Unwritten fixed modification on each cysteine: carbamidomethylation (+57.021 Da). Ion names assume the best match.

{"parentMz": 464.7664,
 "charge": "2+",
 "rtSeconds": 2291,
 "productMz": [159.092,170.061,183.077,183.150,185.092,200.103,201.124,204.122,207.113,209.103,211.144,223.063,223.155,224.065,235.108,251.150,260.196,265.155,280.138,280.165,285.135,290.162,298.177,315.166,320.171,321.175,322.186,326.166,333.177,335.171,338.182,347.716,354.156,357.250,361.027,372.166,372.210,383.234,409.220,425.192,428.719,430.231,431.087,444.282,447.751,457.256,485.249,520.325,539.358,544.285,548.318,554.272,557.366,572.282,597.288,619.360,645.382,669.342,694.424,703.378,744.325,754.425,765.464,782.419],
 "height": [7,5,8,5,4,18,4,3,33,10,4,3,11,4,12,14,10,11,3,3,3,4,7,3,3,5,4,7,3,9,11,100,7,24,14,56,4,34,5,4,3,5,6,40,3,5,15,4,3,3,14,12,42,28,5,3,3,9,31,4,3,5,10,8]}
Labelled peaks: {"260.196": "y2 +LK", "357.250": "y3 +P", "444.282": "y4 +S", "557.366": "y5 +I", "694.424": "y6 +H", "347.716": "y6^2", "765.464": "y7 +A", "383.234": "y7^2", "235.108": "b2 +YA", "372.166": "b3 +H", "485.249": "b4 +I", "572.282": "b5 +S", "335.171": "b6^2 +P", "782.419": "b7 +L", "539.358": "y5-H2O", "354.156": "b3-H2O", "554.272": "b5-H2O", "326.166": "b6-H2O^2", "207.113": "a2", "457.256": "a4", "544.285": "a5", "754.425": "a7", "183.150": "int(PL-CO)", "185.092": "int(SP)", "201.124": "int(IS)", "209.103": "int(AH)", "211.144": "int(PL)", "223.155": "int(HI-CO)", "251.150": "int(HI)", "280.165": "int(ISP-H2O)", "298.177": "int(ISP)", "320.171": "int(HIS-H2O)", "322.186": "int(AHI)", "338.182": "int(HIS)", "409.220": "int(AHIS)"}
Proposed peptide: YAHISPLK [99%]
Modified residues: none | Intensity explained: 78% | Backbone bonds with an ion: 7 of 7 | From protein: Large ribosomal subunit protein uL22 (rplV, O66436) | Protein positions: 26-33 | Species: Aquifex aeolicus | Precursor neutral mass: 927.518 Da | Order not shown by the fragments: none

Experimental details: Origin (species): Aquifex aeolicus. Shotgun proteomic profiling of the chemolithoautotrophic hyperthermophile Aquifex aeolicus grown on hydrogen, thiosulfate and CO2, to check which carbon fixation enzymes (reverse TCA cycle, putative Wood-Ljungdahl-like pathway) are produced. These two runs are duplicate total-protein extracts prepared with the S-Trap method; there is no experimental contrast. Proteins were proteolysed with trypsin. Instrument: Q Exactive, HCD.